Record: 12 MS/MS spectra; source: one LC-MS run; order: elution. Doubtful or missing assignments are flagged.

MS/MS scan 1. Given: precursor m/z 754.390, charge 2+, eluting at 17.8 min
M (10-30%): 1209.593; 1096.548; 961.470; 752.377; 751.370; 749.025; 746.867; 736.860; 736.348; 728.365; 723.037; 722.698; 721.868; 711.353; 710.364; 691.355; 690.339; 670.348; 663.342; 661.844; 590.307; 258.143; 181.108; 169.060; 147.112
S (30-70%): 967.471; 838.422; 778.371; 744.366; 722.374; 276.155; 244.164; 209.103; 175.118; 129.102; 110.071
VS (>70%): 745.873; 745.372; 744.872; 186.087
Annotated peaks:
| m/z | ion |
|---|---|
| 147.112 | y(1) |
| 276.155 | y(2) |
| 590.307 | y(5) |
| 691.355 | y(6) |
| 838.422 | y(7) |
| 967.471 | y(8) |
| 1209.593 | y(10) |
| 661.844 | y(11)²⁺ |
| 186.087 | b(2) |
| 670.348 | b(6) |
| 129.102 | y(1)-H2O |
| 258.143 | y(2)-H2O |
| 169.060 | b(2)-NH3 |
| 745.372 | parent-H2O²⁺ |
| 745.873 | parent-NH3²⁺ |
Peptide: GQLNKEFTGKEEK (confidence 99%)
Cleavages seen: 8 of 12 | Organism: Homo sapiens

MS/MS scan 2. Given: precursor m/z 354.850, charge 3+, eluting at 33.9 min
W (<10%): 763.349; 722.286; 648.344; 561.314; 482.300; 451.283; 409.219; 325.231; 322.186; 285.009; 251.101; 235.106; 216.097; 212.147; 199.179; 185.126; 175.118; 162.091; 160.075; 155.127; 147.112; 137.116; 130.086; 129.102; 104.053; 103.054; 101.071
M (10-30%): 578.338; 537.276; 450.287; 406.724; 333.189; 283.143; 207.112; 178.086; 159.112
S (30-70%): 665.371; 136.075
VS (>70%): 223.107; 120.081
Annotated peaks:
| m/z | ion |
|---|---|
| 147.112 | y(1) |
| 578.338 | y(4) |
| 665.371 | y(5) |
| 333.189 | y(5)²⁺ |
| 406.724 | y(6)²⁺ |
| 251.101 | b(2) |
| 129.102 | y(1)-H2O |
| 130.086 | y(1)-NH3 |
| 561.314 | y(4)-NH3 |
| 648.344 | y(5)-NH3 |
| 223.107 | a(2) |
| 207.112 | int. FS-CO |
| 216.097 | int. SQ |
| 235.106 | int. FS |
| 101.071 | Imm-Q |
| 120.081 | Imm-F |
| 136.075 | Imm-Y |
Peptide: SYFSQFRK (confidence 99%)
Cleavages seen: 4 of 7 | Organism: Homo sapiens

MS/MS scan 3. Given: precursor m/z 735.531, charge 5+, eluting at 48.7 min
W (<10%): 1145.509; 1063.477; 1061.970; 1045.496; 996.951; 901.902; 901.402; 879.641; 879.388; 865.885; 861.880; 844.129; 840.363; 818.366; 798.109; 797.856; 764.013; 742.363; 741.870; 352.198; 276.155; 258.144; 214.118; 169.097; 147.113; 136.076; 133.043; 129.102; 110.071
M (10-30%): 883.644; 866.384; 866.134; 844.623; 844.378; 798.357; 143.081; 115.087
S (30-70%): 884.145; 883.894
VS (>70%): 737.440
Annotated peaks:
| m/z | ion |
|---|---|
| 147.113 | y(1) |
| 276.155 | y(2) |
| 741.870 | y(12)²⁺ |
| 996.951 | y(16)²⁺ |
| 1145.509 | y(19)²⁺ |
| 764.013 | y(19)³⁺ |
| 1063.477 | y(26)³⁺ |
| 143.081 | b(2) |
| 214.118 | b(3) |
| 129.102 | y(1)-H2O |
| 258.144 | y(2)-H2O |
| 115.087 | a(2) |
| 110.071 | Imm-H |
| 133.043 | Imm-C(cam) |
| 136.076 | Imm-Y |
Peptide: AAASGQPRPEMQC[Carbamidomethyl]PAEHEEDMYRAADEIEKEK (confidence 90%)
Cleavages seen: 8 of 31 | Organism: Homo sapiens

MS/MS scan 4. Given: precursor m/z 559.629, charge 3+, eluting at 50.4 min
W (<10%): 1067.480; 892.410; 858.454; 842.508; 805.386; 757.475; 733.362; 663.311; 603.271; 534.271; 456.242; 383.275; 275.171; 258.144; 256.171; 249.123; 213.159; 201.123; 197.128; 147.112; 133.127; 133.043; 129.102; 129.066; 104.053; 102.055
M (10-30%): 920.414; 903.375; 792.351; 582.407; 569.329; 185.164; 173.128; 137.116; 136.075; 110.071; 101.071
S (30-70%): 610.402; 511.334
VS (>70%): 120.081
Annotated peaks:
| m/z | ion |
|---|---|
| 147.112 | y(1) |
| 275.171 | y(2) |
| 534.271 | y(4) |
| 663.311 | y(5) |
| 792.351 | y(6) |
| 920.414 | y(7) |
| 1067.480 | y(8) |
| 383.275 | b(3) |
| 511.334 | b(4) |
| 256.171 | b(4)²⁺ |
| 610.402 | b(5) |
| 757.475 | b(6) |
| 129.102 | y(1)-H2O |
| 258.144 | y(2)-NH3 |
| 582.407 | a(5) |
| 101.071 | Imm-Q |
| 102.055 | Imm-E |
| 120.081 | Imm-F |
| 133.043 | Imm-C(cam) |
Peptide: RLLQVFQEEC[Carbamidomethyl]VQK (confidence 99%)
Cleavages seen: 9 of 12 | Organism: Homo sapiens

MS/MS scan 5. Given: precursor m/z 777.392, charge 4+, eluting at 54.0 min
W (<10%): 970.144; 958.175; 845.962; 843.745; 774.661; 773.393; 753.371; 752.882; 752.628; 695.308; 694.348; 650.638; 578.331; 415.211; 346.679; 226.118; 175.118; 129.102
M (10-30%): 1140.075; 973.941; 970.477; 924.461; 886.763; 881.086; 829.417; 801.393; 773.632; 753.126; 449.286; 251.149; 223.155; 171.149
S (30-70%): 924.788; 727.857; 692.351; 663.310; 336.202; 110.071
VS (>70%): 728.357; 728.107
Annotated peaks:
| m/z | ion |
|---|---|
| 175.118 | y(1) |
| 692.351 | y(5) |
| 346.679 | y(5)²⁺ |
| 829.417 | y(6) |
| 415.211 | y(6)²⁺ |
| 973.941 | y(15)²⁺ |
| 843.745 | y(21)³⁺ |
| 886.763 | y(22)³⁺ |
| 924.461 | y(23)³⁺ |
| 970.144 | y(24)³⁺ |
| 727.857 | y(24)⁴⁺ |
| 752.628 | y(25)⁴⁺ |
| 336.202 | b(3) |
| 449.286 | b(4) |
| 578.331 | b(5) |
| 171.149 | a(2) |
| 110.071 | Imm-H |
| 728.107 | y(24)⁴⁺ isotope |
| 728.357 | y(24)⁴⁺ 2nd isotope |
| 752.882 | y(25)⁴⁺ isotope |
| 753.126 | y(25)⁴⁺ 2nd isotope |
| 753.371 | y(25)⁴⁺ 3rd isotope |
| 924.788 | y(23)³⁺ isotope |
| 970.477 | y(24)³⁺ isotope |
Peptide: VVHIEQGGLVKPERDDTEFQHPC[Carbamidomethyl]FLR (confidence 90%)
Cleavages seen: 9 of 25 | Organism: Homo sapiens

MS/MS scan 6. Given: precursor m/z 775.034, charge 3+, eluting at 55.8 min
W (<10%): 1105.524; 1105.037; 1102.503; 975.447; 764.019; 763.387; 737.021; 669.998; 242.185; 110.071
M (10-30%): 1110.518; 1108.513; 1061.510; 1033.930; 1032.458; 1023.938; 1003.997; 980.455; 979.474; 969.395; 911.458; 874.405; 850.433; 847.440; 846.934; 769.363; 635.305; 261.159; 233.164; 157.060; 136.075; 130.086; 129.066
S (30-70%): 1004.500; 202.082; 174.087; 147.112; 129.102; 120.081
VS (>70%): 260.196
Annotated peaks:
| m/z | ion |
|---|---|
| 147.112 | y(1) |
| 260.196 | y(2) |
| 635.305 | y(5) |
| 850.433 | y(7) |
| 979.474 | y(8) |
| 1108.513 | y(9) |
| 846.934 | y(14)²⁺ |
| 911.458 | y(15)²⁺ |
| 1003.997 | y(17)²⁺ |
| 1061.510 | y(18)²⁺ |
| 737.021 | y(19)³⁺ |
| 202.082 | b(2) |
| 1102.503 | b(10) |
| 1032.458 | b(18)²⁺ |
| 129.102 | y(1)-H2O |
| 130.086 | y(1)-NH3 |
| 242.185 | y(2)-H2O |
| 1023.938 | b(18)-NH3²⁺ |
| 174.087 | a(2) |
| 769.363 | parent-NH3³⁺ |
| 847.440 | y(14)²⁺ isotope |
| 1004.500 | y(17)²⁺ isotope |
Peptide: NSN[Deamidated]GQELEKTLEESKEMDIK (confidence 95%)
Cleavages seen: 12 of 19 | Organism: Homo sapiens

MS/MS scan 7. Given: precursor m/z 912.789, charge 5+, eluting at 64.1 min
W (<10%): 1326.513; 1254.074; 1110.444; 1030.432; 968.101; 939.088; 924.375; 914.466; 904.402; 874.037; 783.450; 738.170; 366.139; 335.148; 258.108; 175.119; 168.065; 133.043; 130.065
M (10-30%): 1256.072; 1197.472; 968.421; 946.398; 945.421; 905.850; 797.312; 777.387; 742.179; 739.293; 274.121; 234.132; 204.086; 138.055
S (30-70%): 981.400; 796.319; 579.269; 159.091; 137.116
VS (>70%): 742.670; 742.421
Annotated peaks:
| m/z | ion |
|---|---|
| 175.119 | y(1) |
| 335.148 | y(2) |
| 579.269 | y(4) |
| 739.293 | y(5) |
| 796.319 | y(6) |
| 924.375 | y(7) |
| 981.400 | y(8) |
| 1110.444 | y(9) |
| 1197.472 | y(10) |
| 1326.513 | y(11) |
| 274.121 | b(2) |
| 946.398 | b(8) |
| 133.043 | Imm-C(cam) |
| 159.091 | Imm-W |
Peptide: IC[Carbamidomethyl]AENDKDVKIEPC[Carbamidomethyl]GHLMC[Carbamidomethyl]TSC[Carbamidomethyl]LTSWQESEGQGC[Carbamidomethyl]PFC[Carbamidomethyl]R (confidence 90%)
Cleavages seen: 12 of 37 | Organism: Homo sapiens

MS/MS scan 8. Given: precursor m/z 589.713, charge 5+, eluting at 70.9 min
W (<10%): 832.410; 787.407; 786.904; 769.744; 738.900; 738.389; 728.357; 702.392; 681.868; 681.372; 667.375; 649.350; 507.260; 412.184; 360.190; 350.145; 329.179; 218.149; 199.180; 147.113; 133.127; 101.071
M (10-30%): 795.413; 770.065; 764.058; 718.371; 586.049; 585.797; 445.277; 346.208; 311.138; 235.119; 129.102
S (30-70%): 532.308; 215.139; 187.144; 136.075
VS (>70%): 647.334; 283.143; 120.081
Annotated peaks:
| m/z | ion |
|---|---|
| 147.113 | y(1) |
| 218.149 | y(2) |
| 346.208 | y(3) |
| 445.277 | y(4) |
| 532.308 | y(5) |
| 647.334 | y(6) |
| 718.371 | y(7) |
| 832.410 | y(8) |
| 311.138 | b(2) |
| 412.184 | b(3) |
| 129.102 | y(1)-H2O |
| 329.179 | y(3)-NH3 |
| 507.260 | b(4)-H2O |
| 283.143 | a(2) |
| 187.144 | int. TL-CO |
| 215.139 | int. TL |
| 235.119 | int. PH |
| 350.145 | int. PHD |
| 101.071 | Imm-Q |
| 120.081 | Imm-F |
| 136.075 | Imm-Y |
Peptide: FYTLIPHDFGMKKPPLLNNADSVQAK (confidence 90%)
Cleavages seen: 10 of 25 | Organism: Homo sapiens

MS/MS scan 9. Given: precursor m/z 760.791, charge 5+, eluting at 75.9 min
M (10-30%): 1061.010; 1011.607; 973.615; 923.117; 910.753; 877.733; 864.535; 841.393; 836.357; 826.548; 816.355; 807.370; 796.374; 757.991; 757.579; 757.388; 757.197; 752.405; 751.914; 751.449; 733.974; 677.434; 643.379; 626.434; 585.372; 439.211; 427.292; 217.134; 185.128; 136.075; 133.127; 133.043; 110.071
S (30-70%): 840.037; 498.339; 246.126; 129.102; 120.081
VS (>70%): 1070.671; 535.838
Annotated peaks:
| m/z | ion |
|---|---|
| 498.339 | y(4) |
| 626.434 | y(5) |
| 826.548 | y(7) |
| 973.615 | y(8) |
| 1070.671 | y(9) |
| 535.838 | y(9)²⁺ |
| 585.372 | y(10)²⁺ |
| 677.434 | y(12)²⁺ |
| 733.974 | y(13)²⁺ |
| 796.374 | b(7) |
| 836.357 | b(14)²⁺ |
| 816.355 | b(21)³⁺ |
| 840.037 | b(22)³⁺ |
| 877.733 | b(23)³⁺ |
| 910.753 | b(24)³⁺ |
| 757.388 | parent-NH3⁵⁺ |
| 185.128 | int. AL |
| 110.071 | Imm-H |
| 120.081 | Imm-F |
| 133.043 | Imm-C(cam) |
Peptide: AAC[Carbamidomethyl]HLKDGNC[Carbamidomethyl]RDC[Carbamidomethyl]IKDC[Carbamidomethyl]TSALALVPFSIKPLLR (confidence 90%)
Cleavages seen: 11 of 32 | Organism: Homo sapiens

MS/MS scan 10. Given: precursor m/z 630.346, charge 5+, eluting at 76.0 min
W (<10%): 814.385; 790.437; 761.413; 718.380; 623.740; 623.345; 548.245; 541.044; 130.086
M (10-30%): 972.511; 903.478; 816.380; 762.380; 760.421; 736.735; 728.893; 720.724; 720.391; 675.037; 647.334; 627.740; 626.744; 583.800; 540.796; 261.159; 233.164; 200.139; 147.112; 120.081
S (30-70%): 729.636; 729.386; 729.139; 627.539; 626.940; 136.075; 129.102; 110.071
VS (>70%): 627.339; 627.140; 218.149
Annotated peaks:
| m/z | ion |
|---|---|
| 147.112 | y(1) |
| 218.149 | y(2) |
| 647.334 | y(6) |
| 760.421 | y(7) |
| 720.391 | y(19)³⁺ |
| 790.437 | y(21)³⁺ |
| 129.102 | y(1)-H2O |
| 130.086 | y(1)-NH3 |
| 200.139 | y(2)-H2O |
| 548.245 | b(5)-NH3 |
| 762.380 | b(7)-NH3 |
| 972.511 | b(9)-NH3 |
| 583.800 | b(11)-NH3²⁺ |
| 626.744 | parent-H2O⁵⁺ |
| 626.940 | parent-NH3⁵⁺ |
| 110.071 | Imm-H |
| 120.081 | Imm-F |
| 136.075 | Imm-Y |
| 627.140 | parent-NH3⁵⁺ isotope |
| 627.339 | parent-NH3⁵⁺ 2nd isotope |
| 627.539 | parent-NH3⁵⁺ 3rd isotope |
| 720.724 | y(19)³⁺ isotope |
Peptide: QGELHLTPLHGILQLRPSFSYLDKADAK (confidence 60%) or something else (confidence 40%)

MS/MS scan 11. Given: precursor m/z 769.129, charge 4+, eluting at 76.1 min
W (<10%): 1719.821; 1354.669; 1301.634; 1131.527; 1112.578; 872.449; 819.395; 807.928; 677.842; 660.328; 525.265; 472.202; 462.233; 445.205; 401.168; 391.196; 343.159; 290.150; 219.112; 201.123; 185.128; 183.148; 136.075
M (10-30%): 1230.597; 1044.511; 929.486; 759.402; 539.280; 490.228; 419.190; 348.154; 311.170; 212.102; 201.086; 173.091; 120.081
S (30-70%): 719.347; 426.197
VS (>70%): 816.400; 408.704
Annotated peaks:
| m/z | ion |
|---|---|
| 719.347 | y(6) |
| 816.400 | y(7) |
| 408.704 | y(7)²⁺ |
| 929.486 | y(8) |
| 1044.511 | y(9) |
| 1354.669 | y(12) |
| 677.842 | y(12)²⁺ |
| 201.086 | b(2) |
| 348.154 | b(3) |
| 419.190 | b(4) |
| 490.228 | b(5) |
| 1719.821 | b(17) |
| 173.091 | a(2) |
| 391.196 | a(4) |
| 462.233 | a(5) |
| 212.102 | int. PN |
| 219.112 | int. FA |
| 290.150 | int. FAA |
| 311.170 | int. VPN |
| 401.168 | int. PSTD |
| 426.197 | int. PNVD |
| 472.202 | int. PSTDA |
| 539.280 | int. PNVDL |
| 660.328 | int. PDKGYV |
| 120.081 | Imm-F |
| 136.075 | Imm-Y |
Peptide: AEFAAPSTDAPDKGYVVPNVDLPPLC[Carbamidomethyl]SSR (confidence 90%)
Cleavages seen: 9 of 28 | Organism: Homo sapiens

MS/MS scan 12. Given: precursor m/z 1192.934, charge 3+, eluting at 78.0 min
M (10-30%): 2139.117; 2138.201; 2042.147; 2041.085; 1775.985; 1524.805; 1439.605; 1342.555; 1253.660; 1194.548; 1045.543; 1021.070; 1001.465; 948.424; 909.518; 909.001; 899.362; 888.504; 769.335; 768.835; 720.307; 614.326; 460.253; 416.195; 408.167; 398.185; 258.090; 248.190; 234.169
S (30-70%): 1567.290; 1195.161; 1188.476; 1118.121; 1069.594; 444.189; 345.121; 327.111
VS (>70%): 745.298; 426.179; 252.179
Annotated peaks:
| m/z | ion |
|---|---|
| 1775.985 | y(15) |
| 2041.085 | y(18) |
| 1021.070 | y(18)²⁺ |
| 1069.594 | y(19)²⁺ |
| 1118.121 | y(20)²⁺ |
| 1195.161 | y(22)²⁺ |
| 1567.290 | y(29)²⁺ |
| 258.090 | b(2) |
| 345.121 | b(3) |
| 444.189 | b(4) |
| 1188.476 | b(11) |
| 1342.555 | b(13) |
| 1439.605 | b(14) |
| 327.111 | b(3)-H2O |
| 426.179 | b(4)-H2O |
| 416.195 | a(4) |
| 460.253 | int. PPPPA |
Peptide: C[Carbamidomethyl]PSVPTTENSDPGPPPPAPTLVINEKDM[Oxidation]YLVPK (confidence 90%)
Cleavages seen: 8 of 32 | Organism: Homo sapiens

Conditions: This sample is of Homo sapiens origin. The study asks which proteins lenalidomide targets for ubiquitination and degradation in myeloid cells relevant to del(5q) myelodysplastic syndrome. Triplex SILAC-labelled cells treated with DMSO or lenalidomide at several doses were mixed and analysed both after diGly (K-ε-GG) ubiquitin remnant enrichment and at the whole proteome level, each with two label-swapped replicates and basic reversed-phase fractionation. The digestion used trypsin. The fragmentation method was HCD.